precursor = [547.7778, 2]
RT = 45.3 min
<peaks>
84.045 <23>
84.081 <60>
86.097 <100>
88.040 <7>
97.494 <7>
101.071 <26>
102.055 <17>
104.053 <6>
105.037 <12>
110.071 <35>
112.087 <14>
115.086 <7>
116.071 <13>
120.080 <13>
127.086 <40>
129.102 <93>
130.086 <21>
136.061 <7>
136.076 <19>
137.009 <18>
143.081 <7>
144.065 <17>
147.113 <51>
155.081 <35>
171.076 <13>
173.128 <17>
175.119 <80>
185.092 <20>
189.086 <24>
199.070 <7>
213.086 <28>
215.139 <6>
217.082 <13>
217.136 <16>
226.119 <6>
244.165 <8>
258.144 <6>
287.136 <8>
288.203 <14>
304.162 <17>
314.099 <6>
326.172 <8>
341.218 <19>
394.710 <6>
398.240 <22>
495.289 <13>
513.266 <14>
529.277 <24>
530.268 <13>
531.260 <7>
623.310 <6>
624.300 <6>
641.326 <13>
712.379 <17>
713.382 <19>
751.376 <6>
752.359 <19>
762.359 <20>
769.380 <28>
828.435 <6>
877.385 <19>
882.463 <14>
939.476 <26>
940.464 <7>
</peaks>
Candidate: DPLQQDGPPK 0.99
Chemical formula: C47H75N13O17 | Calculated mass: 1093.5404 Da | Precursor mass error: +0.6 ppm | Matched intensity: 47% | Cleavages seen: 8 of 9 | Residues whose order the peaks leave open: D1-P2
Annotated peaks: immonium Q-17 at 84.045 | immonium K-17 at 84.081 | immonium L/I at 86.097 | a1 at 88.040 | immonium Q at 101.071 | y1-18 at 129.102 | y1-17 at 130.086 | y1 at 147.113 | a2 at 185.092 | b2 at 213.086 | y2 at 244.165 | b3 at 326.172 | y3 at 341.218 | y4 at 398.240 | y5 at 513.266 | y6-18 at 623.310 | y6-17 at 624.300 | y6 at 641.326 | y7-18 at 751.376 | y7-17 at 752.359 | y7 at 769.380 | y8 at 882.463

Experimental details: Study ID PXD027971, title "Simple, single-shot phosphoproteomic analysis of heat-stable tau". Organisms in this study: Macaca mulatta and Rattus norvegicus. The sample: material: dorsolateral prefrontal cortex; time: 15.5 years of age; age group: young; extract: heat-stable fraction, total lysate (unenriched). Cleavage enzyme: trypsin. The measurements were made on Q Exactive.